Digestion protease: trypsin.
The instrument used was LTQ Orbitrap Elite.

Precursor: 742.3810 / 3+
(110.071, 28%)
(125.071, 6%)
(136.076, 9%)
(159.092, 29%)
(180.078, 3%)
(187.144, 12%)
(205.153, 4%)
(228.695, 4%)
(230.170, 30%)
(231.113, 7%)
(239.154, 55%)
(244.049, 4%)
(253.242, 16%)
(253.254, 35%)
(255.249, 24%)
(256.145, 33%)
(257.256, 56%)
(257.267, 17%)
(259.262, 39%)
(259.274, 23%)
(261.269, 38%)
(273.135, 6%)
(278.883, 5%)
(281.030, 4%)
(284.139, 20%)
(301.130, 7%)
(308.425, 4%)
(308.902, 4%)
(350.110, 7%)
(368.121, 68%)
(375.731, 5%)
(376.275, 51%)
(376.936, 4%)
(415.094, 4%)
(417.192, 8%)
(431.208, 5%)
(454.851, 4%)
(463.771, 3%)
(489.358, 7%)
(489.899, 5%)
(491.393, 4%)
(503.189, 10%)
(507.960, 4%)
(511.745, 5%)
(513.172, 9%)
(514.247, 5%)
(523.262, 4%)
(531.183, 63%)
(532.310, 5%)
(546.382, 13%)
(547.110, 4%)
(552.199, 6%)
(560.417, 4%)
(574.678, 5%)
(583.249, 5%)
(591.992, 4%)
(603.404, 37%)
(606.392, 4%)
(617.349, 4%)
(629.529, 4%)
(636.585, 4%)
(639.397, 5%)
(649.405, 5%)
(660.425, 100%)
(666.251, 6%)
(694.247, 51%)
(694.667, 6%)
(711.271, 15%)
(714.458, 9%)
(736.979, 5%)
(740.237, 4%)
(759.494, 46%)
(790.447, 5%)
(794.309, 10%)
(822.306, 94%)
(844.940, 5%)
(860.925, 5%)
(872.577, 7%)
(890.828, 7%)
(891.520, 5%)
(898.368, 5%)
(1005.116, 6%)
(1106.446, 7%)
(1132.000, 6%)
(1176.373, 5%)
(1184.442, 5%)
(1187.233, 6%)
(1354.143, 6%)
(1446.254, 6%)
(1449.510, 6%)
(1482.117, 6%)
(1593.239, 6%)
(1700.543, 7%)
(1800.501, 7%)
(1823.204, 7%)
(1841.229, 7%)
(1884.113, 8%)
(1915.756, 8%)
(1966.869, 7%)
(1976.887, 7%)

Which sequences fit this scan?
DDHYYQPWFTLVGGGIK[+229.1629]
Assignment confidence: 0.99
Runners-up: none

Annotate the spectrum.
{"376.275": "y_1 +K[+229.1629]", "489.358": "y_2 +I", "546.382": "y_3 +G", "603.404": "y_4 +G", "660.425": "y_5 +G", "759.494": "y_6 +V", "872.577": "y_7 +L", "368.121": "b_3 +DDH", "531.183": "b_4 +Y", "694.247": "b_5 +Y", "822.306": "b_6 +Q", "350.110": "b_3-18", "513.172": "b_4-18", "503.189": "a_4", "666.251": "a_5", "794.309": "a_6", "256.145": "int(PW-28)", "273.135": "int(HY-28)", "284.139": "int(PW)", "301.130": "int(HY)", "431.208": "int(PWF)", "110.071": "immonium H", "136.076": "immonium Y", "159.092": "immonium W", "230.170": "tag ion"}

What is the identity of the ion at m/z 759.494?
Peak at m/z 759.494, assigned y_6: the last 6 residues (VGGGIK), charge 1+.

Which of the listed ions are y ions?
y1, y2, y3, y4, y5, y6 and y7.

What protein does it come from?
Sulfide:quinone oxidoreductase, mitochondrial (MGAL_10B058865, A0A8B6HA03), residues 64 to 80 (not unique: other genes encoding it, 1).

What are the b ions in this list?
b3, b4, b5 and b6.